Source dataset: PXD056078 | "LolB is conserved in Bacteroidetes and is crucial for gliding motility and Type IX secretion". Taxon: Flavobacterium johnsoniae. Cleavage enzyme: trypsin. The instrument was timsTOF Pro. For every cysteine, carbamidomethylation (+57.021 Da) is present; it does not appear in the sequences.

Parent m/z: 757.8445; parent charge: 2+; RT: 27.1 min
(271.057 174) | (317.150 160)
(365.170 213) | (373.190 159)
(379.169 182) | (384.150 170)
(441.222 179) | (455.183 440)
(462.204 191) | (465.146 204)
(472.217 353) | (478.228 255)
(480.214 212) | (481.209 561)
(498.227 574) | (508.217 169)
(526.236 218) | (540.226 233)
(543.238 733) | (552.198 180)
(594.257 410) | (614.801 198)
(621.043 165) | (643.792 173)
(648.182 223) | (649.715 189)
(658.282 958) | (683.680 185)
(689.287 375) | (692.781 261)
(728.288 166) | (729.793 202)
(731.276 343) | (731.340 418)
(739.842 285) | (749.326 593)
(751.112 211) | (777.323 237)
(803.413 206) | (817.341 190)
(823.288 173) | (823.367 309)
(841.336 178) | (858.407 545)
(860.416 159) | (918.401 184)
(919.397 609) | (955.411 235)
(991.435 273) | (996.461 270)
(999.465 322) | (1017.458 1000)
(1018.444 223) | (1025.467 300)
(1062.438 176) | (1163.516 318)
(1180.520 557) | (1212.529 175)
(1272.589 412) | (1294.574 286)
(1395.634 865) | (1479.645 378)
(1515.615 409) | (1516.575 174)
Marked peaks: 317.15 is y3-H2O; 384.15 is b5-NH3; 455.18 is b6-NH3; 472.22 is b6; 478.23 is internal VYNT; 480.21 is y4-H2O; 498.23 is y4; 526.24 is b7-NH3; 658.28 is b8; 749.33 is parent-NH3²⁺; 918.40 is b10; 955.41 is y8-NH3; 999.47 is b11-H2O; 1017.46 is b11; 1025.47 is y9-H2O; 1163.52 is b12-NH3; 1180.52 is b12; 1294.57 is b13; 1395.63 is b14
Peptide candidates:
#1 TGAGNAADPYVYNTT, probability 99%
Formula: C65H95N17O25 | Precursor mass error: +3.9 ppm | Share of listed intensity explained: 40% | Backbone bonds with an ion: 7 of 14 | Species: Flavobacterium johnsoniae | Measured neutral mass: 1513.674 Da | Cleavage: one end was not made by the enzyme